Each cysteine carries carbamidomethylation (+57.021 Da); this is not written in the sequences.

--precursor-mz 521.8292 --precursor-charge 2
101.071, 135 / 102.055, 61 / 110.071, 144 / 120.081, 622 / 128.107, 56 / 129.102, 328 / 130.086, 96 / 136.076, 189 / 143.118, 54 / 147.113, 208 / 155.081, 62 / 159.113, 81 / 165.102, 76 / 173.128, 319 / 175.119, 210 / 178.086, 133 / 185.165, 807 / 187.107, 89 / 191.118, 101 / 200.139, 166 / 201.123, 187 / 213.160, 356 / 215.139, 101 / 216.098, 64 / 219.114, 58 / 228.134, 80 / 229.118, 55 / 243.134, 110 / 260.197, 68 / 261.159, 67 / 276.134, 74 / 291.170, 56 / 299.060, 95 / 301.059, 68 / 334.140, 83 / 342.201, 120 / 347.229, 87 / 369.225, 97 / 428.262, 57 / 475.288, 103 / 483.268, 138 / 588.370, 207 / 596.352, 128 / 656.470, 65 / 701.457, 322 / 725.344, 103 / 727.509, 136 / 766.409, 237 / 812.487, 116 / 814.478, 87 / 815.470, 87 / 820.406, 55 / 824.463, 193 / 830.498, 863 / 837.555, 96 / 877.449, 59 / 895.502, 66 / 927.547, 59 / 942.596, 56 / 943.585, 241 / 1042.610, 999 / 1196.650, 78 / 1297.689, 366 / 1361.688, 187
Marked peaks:
147.113  y1
347.229  y3
475.288  y4
588.370  y5
701.457  y6
830.498  y7
943.585  y8
213.160  b2
342.201  b3
129.102  y1-18
130.086  y1-17
812.487  y7-18
185.165  a2
101.071  Q immonium
102.055  E immonium
Top hit: VLEIIQTVK
Match probability: 0.95
Other possibilities: VIEIIQTVK, 0.05
Leucine and isoleucine cannot be told apart here.
Modified residues: none
Elemental formula: C48H87N11O14
Monoisotopic mass: 1041.6434 Da
Precursor error: +0.4 ppm
Bond coverage: 7 of 8
Observed mass: 1041.644 Da
Order taken from the database: T7-V8

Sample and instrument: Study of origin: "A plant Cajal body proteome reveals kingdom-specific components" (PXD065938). The specimen is from Nicotiana benthamiana. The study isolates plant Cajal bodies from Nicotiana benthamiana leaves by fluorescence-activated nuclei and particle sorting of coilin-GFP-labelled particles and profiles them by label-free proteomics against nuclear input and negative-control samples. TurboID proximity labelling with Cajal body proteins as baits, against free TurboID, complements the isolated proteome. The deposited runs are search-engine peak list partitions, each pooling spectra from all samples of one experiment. Sample conditions: material: leaf nuclear fractions and isolated Cajal bodies; extract: fluorescence-activated sorted nuclei and particles, crosslink reversed; method: label-free, Orbitrap Exploris 480, top20 HCD; pooled peak list. enzyme=trypsin. Processing: isotope clusters collapsed and converted to charge 1; other peaks left as measured.